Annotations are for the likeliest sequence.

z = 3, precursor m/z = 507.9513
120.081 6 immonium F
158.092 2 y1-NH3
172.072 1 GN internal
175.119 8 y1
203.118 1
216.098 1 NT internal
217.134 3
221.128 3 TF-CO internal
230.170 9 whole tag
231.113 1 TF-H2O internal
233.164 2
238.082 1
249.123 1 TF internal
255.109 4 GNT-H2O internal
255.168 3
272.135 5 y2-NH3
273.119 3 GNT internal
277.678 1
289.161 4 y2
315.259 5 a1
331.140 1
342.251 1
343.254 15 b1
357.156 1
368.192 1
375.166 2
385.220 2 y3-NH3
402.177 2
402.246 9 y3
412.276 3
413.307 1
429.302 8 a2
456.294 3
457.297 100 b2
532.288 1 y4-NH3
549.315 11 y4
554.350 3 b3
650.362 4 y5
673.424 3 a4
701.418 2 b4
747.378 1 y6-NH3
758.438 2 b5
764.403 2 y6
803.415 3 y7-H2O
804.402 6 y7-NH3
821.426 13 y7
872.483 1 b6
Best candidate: (tmt)-LNPFGNTFLNR, 99%
PTMs: a TMT 6/10/11-plex tag on the N-terminus | Elemental formula: C67[13C]4H109N18[15N]O18 | Theoretical neutral mass: 1520.8303 Da | Precursor mass error: +1.2 ppm | Matched intensity: 90% | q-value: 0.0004 | Organism: Homo sapiens | Neutral mass: 1520.832 Da | Order taken from the database: none

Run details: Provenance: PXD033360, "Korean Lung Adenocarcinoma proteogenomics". The analysed material came from Homo sapiens. Sample conditions: material: lung tissue; clinical group: never-smoker lung adenocarcinoma without EGFR or ALK alteration; extract: tryptic peptides, high-pH reversed-phase fraction, global proteome; fraction: 2. Digested with trypsin. Fragmentation was carried out by HCD, with Q Exactive as the instrument.